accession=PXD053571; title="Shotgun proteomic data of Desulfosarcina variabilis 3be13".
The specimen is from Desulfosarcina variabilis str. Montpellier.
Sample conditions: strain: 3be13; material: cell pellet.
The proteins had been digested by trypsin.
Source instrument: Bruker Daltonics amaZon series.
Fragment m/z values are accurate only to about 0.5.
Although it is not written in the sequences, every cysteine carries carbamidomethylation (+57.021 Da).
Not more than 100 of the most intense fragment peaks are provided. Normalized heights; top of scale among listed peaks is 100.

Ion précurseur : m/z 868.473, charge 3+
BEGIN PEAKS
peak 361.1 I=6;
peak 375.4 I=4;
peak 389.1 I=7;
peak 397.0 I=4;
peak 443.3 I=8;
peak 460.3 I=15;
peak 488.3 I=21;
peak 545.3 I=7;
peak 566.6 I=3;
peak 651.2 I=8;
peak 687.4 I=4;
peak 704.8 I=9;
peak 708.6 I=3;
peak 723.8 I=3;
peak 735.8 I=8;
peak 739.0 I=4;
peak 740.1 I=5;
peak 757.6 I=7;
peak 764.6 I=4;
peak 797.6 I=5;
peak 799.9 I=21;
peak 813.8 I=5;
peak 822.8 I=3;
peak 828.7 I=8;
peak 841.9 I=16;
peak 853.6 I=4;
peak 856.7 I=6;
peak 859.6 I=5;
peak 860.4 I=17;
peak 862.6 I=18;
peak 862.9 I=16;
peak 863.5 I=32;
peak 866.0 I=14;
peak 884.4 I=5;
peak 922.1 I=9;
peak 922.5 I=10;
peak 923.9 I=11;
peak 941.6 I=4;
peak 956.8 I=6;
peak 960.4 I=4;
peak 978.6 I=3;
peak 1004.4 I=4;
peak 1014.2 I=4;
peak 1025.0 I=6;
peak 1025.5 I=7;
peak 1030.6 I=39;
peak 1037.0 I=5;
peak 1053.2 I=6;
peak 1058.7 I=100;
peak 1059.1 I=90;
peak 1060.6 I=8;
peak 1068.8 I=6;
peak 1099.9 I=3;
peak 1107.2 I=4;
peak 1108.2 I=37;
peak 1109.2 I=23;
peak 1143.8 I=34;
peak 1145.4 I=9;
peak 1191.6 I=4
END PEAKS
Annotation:
- 1060.6: y9
- 764.6: y14++
- 799.9: y15++
- 866.0: y16++
- 922.5: y17++
- 1058.7: y20++
- 1108.2: y21++
- 1143.8: y22++
- 389.1: b4
- 488.3: b5
- 460.3: a5
- 862.6: prec-H2O+++
First choice: FGIAVGSELMAILAVATDLADLKER (fairly confident)
Molecular formula: C116H195N29O36S; Share of listed intensity explained: 39%; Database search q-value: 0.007; From protein: Formate--tetrahydrofolate ligase (fhs, A0A5K7Z410); Residues: 216-240; Precursor neutral mass: 2602.397 Da